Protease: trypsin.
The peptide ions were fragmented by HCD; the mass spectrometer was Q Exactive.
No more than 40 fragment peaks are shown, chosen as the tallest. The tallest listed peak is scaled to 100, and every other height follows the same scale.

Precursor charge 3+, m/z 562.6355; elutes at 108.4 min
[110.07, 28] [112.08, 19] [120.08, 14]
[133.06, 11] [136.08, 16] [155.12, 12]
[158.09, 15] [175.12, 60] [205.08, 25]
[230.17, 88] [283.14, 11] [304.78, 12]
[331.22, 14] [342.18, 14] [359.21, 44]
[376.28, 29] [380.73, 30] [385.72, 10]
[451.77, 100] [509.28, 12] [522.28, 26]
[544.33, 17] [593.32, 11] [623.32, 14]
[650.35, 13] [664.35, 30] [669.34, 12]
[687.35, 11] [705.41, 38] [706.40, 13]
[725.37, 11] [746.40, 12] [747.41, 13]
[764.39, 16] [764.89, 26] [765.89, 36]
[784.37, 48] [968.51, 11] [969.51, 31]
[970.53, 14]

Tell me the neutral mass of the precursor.
In daltons, 1684.885, from (m/z − 1.00728) × 3.

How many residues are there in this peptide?
Length: 10 residues.

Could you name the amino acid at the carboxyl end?
Arginine, i.e. R.

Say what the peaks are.
120.08 → imm. F
136.08 → imm. Y
158.09 → y1-NH3
175.12 → y1
230.17 → intact tag
331.22 → a1
342.18 → y3-NH3
359.21 → y3
451.77 → y6++
509.28 → y7++
522.28 → b2
544.33 → internal GK[TMT6plex]E
664.35 → b7++
669.34 → b3
784.37 → b4

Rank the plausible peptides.
[TMT6plex]-EYFN[Deamidated]GK[TMT6plex]EPSR
Reliability: 98%
Runners-up: nothing close

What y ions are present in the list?
y1, y3, y6 and y7.

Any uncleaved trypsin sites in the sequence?
1 missed, following K6.

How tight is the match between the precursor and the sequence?
theoretical_mz=562.6348; error=+1.2 ppm.